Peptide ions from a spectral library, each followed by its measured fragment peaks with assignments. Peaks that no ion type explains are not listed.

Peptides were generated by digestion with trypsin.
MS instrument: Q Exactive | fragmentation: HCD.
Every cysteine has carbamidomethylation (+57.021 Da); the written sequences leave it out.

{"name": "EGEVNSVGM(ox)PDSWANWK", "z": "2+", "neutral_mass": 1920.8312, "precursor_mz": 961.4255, "mass": [130.0859, 147.1126, 159.0911, 169.0601, 187.0710, 202.0819, 214.1177, 229.1184, 286.1388, 298.1028, 300.1173, 316.1127, 333.1910, 387.1850, 397.1700, 415.1815, 430.2108, 447.2332, 501.2409, 511.2135, 518.2707, 598.2454, 671.2803, 697.3062, 698.2948, 704.3503, 754.3315, 791.3807, 985.4504, 986.4376, 1003.4598, 1143.5190, 1150.4999, 1207.5170, 1242.5895, 1306.5867, 1329.6171, 1393.6099, 1443.6580, 1507.6460], "int": [6, 14, 17, 16, 22, 13, 14, 8, 7, 35, 8, 59, 25, 8, 17, 11, 7, 36, 7, 11, 40, 19, 12, 8, 6, 14, 5, 33, 6, 10, 100, 55, 7, 46, 11, 9, 11, 10, 8, 6], "ion": ["y_1-NH3", "y_1", "imm. W", "b_2-H2O", "b_2", "int. NS", "int. VN", "int. EV", "int. GEV", "b_3-H2O", "int. PDS", "b_3", "y_2", "a_4", "b_4-H2O", "b_4", "y_3-NH3", "y_3", "y_4-NH3", "b_5-H2O", "y_4", "b_6-H2O", "int. PDSWAN", "y_12++", "b_7-NH3", "y_5", "y_13++", "y_6", "y_8-H2O", "y_8-NH3", "y_8", "y_10-CH4SO", "y_9", "y_10", "y_11-CH4SO", "y_11", "y_12-CH4SO", "y_12", "y_13-CH4SO", "y_13"]}
Probability correct: 0.99

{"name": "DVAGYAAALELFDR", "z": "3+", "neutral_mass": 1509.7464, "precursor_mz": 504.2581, "mass": [120.0807, 136.0754, 158.0919, 175.1181, 187.1076, 215.1016, 290.1444, 420.1878, 437.2137, 550.2968, 661.3294, 679.3429, 792.4233, 863.4564, 934.5007, 1005.5379], "int": [31, 42, 8, 39, 100, 21, 10, 9, 36, 45, 13, 35, 17, 20, 19, 9], "ion": ["imm. F", "imm. Y", "y_1-NH3", "y_1", "a_2", "b_2", "y_2", "y_3-NH3", "y_3", "y_4", "y_5-H2O", "y_5", "y_6", "y_7", "y_8", "y_9"]}
Probability correct: 0.99

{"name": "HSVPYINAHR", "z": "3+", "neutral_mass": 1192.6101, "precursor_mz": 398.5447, "mass": [110.0714, 112.0871, 136.0755, 158.0921, 175.1188, 225.0980, 312.1783, 324.1657, 383.2139, 421.2195, 436.2285, 480.2328, 497.2573, 584.2828, 610.3384], "int": [100, 14, 79, 23, 86, 42, 12, 52, 26, 12, 23, 19, 66, 25, 18], "ion": ["imm. H", "imm. R-NH3", "imm. Y", "y_1-NH3", "y_1", "b_2", "y_2", "b_3", "y_3", "b_4", "int. INAH", "y_4-NH3", "y_4", "b_5", "y_5"]}
Probability correct: 0.99

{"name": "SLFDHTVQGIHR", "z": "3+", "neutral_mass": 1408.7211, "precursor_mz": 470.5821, "mass": [110.0714, 112.0872, 120.0809, 171.1124, 173.1282, 175.1187, 201.1232, 239.1132, 253.0920, 312.1762, 400.1599, 465.2559, 474.2635, 482.2815, 501.2076, 522.7671, 523.2643, 531.7726, 582.2648, 593.3116, 596.3044, 596.8036, 605.3064, 605.8088, 610.3401, 709.4070, 792.4436, 810.4566], "int": [26, 3, 17, 5, 100, 24, 14, 4, 9, 8, 8, 15, 11, 19, 4, 3, 3, 4, 4, 4, 4, 5, 8, 9, 15, 15, 3, 20], "ion": ["imm. H", "imm. R-NH3", "imm. F", "int. GI", "a_2", "y_1", "b_2", "int. HT", "int. DH", "y_2", "int. FDH", "y_4-NH3", "y_8++", "y_4", "int. FDHT", "y_9-H2O++", "y_9-NH3++", "y_9++", "b_5-H2O", "y_5-NH3", "y_10-H2O++", "y_10-H2O++ M+1", "y_10++", "y_10++ M+1", "y_5", "y_6", "y_7-H2O", "y_7"]}
Probability correct: 0.99

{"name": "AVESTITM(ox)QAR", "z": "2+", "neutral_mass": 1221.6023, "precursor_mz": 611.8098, "mass": [143.1176, 171.1124, 175.1186, 246.1554, 374.2144, 409.7133, 457.2497, 470.2235, 521.2507, 558.2983, 622.2966, 671.3804, 735.3787, 772.4323, 836.4284, 859.4612, 923.4621, 988.5034, 1034.4922, 1052.4998], "int": [100, 60, 15, 4, 7, 4, 5, 4, 8, 34, 43, 20, 18, 15, 12, 33, 22, 33, 3, 14], "ion": ["a_2", "b_2", "y_1", "y_2", "y_3", "y_7-H2O++", "y_4-CH4SO", "b_5-H2O", "y_4", "y_5-CH4SO", "y_5", "y_6-CH4SO", "y_6", "y_7-CH4SO", "y_7", "y_8-CH4SO", "y_8", "y_9-CH4SO", "y_9-H2O", "y_9"]}
Probability correct: 0.99

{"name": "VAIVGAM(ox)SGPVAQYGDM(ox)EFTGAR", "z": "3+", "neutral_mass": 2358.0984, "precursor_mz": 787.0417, "mass": [120.0809, 136.0754, 143.1176, 171.1125, 175.1187, 200.1025, 228.1337, 246.1550, 254.1492, 276.1009, 284.1960, 299.1702, 303.1770, 320.0893, 336.1172, 355.2692, 375.1674, 383.2644, 387.1998, 396.2223, 404.2247, 511.3270, 551.2939, 581.7424, 636.7638, 658.3567, 680.3323, 763.3729, 784.3983, 802.4128, 827.3734, 878.3933, 935.4178, 942.3919, 998.5364, 999.4125, 1069.5609, 1098.4828, 1162.4830, 1226.5359, 1273.5184, 1290.5448, 1297.5829, 1361.5693], "int": [17, 97, 23, 59, 28, 34, 9, 8, 10, 12, 83, 9, 38, 8, 10, 14, 11, 17, 14, 8, 47, 12, 46, 15, 12, 13, 34, 33, 10, 29, 29, 17, 84, 18, 17, 100, 10, 61, 61, 13, 11, 15, 18, 14], "ion": ["imm. F", "imm. Y", "a_2", "b_2", "y_1", "int. AQ", "int. VGA", "y_2", "int. GPV", "int. GAM(ox)", "b_3", "int. VAQ", "y_3", "int. GDM(ox)", "int. YGD", "a_4", "int. VGAM(ox)", "b_4", "y_4-NH3", "int. PVAQ", "y_4", "b_6", "y_5", "y_10++", "y_11-H2O++", "b_7", "y_6", "y_7-CH4SO", "b_9-H2O", "b_9", "y_7", "y_8-CH4SO", "y_9-CH4SO", "y_8", "b_11", "y_9", "b_12", "y_10-CH4SO", "y_10", "y_11-CH4SO", "y_11-NH3", "y_11", "y_12-CH4SO", "y_12"]}
Probability correct: 0.99